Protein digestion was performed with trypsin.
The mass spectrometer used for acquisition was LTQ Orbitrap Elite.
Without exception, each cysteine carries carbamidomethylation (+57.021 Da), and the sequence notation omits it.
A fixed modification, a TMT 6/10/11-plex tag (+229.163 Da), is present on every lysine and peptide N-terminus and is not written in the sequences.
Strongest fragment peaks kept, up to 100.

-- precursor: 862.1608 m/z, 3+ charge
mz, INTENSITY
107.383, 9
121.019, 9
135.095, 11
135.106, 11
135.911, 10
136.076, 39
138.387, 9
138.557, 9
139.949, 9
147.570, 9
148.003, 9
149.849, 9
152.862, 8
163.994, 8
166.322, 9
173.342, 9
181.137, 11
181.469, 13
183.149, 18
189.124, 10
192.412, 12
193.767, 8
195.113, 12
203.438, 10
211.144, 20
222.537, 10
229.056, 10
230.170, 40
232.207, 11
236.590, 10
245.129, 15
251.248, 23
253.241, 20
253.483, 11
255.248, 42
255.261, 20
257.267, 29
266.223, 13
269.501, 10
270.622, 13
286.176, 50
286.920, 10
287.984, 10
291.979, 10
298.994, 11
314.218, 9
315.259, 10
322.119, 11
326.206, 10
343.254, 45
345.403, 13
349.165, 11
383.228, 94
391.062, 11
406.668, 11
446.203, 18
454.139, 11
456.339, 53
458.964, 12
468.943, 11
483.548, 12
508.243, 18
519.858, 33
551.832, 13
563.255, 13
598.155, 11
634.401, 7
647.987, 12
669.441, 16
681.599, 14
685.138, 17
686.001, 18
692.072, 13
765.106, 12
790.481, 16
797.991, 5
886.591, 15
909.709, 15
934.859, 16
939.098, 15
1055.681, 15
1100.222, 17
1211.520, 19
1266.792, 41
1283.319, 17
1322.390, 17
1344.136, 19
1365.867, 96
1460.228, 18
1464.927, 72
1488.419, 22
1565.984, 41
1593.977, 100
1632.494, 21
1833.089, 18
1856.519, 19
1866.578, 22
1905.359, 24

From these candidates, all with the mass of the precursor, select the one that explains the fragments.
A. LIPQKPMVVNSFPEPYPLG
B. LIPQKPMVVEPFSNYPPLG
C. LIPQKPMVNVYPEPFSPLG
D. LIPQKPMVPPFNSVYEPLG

Answer: B
Looking at matched b and y ions, we get 8 for A, 10 for B, 7 for C and 7 for D.

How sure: 99%
Labelled peaks: 1593.977 = b(10) | 1365.867 = b(8) | 383.228 = y(4) | 1464.927 = b(9) | 456.339 = b(2) | 286.176 = y(3) | 343.254 = b(1) | 1266.792 = b(7) | 1565.984 = a(10) | 230.170 = whole tag | 136.076 = immonium Y | 519.858 = b(5)++ | 446.203 = int(PFSN) | 189.124 = y(2) | 315.259 = a(1)